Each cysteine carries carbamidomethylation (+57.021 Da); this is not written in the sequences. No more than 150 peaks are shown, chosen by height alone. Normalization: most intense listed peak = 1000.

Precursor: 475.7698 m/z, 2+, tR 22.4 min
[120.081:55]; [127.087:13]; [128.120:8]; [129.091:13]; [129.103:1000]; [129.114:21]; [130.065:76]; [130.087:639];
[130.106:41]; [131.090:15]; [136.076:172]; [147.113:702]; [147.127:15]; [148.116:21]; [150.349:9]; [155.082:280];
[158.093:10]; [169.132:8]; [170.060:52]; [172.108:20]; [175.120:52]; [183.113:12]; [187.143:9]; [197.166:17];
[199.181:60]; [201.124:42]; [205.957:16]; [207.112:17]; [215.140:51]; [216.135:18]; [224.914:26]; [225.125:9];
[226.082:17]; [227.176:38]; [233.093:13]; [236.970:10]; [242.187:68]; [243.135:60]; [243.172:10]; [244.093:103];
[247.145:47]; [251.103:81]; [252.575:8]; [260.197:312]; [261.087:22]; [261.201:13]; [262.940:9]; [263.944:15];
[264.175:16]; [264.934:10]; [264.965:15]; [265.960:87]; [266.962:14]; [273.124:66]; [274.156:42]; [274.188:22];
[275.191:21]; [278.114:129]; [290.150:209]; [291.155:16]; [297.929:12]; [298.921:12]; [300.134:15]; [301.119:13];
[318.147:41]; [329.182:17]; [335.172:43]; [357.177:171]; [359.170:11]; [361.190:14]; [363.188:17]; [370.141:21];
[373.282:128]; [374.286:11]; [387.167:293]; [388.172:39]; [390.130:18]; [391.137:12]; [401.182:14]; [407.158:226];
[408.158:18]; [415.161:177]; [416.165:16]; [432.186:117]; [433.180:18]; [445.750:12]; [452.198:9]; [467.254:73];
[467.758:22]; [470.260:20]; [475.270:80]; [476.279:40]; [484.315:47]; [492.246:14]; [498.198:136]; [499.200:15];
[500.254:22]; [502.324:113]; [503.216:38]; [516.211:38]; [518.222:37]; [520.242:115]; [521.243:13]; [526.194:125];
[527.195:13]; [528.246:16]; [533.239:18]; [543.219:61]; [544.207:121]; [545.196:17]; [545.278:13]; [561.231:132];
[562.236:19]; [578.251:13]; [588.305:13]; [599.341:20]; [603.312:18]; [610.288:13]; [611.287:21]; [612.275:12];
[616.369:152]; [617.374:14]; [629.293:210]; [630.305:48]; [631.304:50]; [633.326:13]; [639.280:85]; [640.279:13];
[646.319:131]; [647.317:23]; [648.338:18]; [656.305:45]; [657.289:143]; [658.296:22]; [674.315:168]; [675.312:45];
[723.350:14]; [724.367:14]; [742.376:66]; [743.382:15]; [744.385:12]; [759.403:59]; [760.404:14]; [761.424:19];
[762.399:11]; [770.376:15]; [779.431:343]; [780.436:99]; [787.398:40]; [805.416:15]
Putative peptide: [Carbamyl]-KYNELLK - 0.90
PTMs: carbamylation on the N-terminus
Formula: C43H71N11O13
Monoisotopic mass: 949.5233 Da
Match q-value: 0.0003
Protein match: Clusterin (CLU, P10909)
Residues: 340-346
Residues whose order the peaks leave open: none
Labelled peaks:
y(1) +K	147.113
y(2) +L	260.197
y(3) +L	373.282
y(4) +E	502.324
y(5) +N	616.369
y(6) +Y	779.431
b(1) +[Carbamyl]-K	172.108
b(2) +Y	335.172
y(1)-H2O	129.103
y(1)-NH3	130.087
y(2)-H2O	242.187
y(2)-NH3	243.172
y(4)-H2O	484.315
y(5)-NH3	599.341
y(6)-H2O	761.424
y(6)-NH3	762.399
b(2)-NH3	318.147
b(3)-NH3	432.186
b(4)-NH3	561.231
b(5)-NH3	674.315
b(6)-NH3	787.398
prec-NH3²⁺	467.254
internal-NEL	357.177
internal-YNE	407.158
internal-NELL	470.260
internal-YNEL	520.242
imm(Y)	136.076
y(1)-NH3 isotope	131.090
y(1) isotope	148.116
y(2) isotope	261.201
y(3) isotope	374.286
internal-YNE isotope	408.158
prec-NH3²⁺ isotope	467.758
internal-YNEL isotope	521.243
b(4)-NH3 isotope	562.236
y(5) isotope	617.374
b(5)-NH3 isotope	675.312
y(6) isotope	780.436

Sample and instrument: Organism of origin: Homo sapiens. Enzyme used for proteolysis: trypsin. Tandem mass spectra were obtained on Q Exactive HF by means of HCD fragmentation.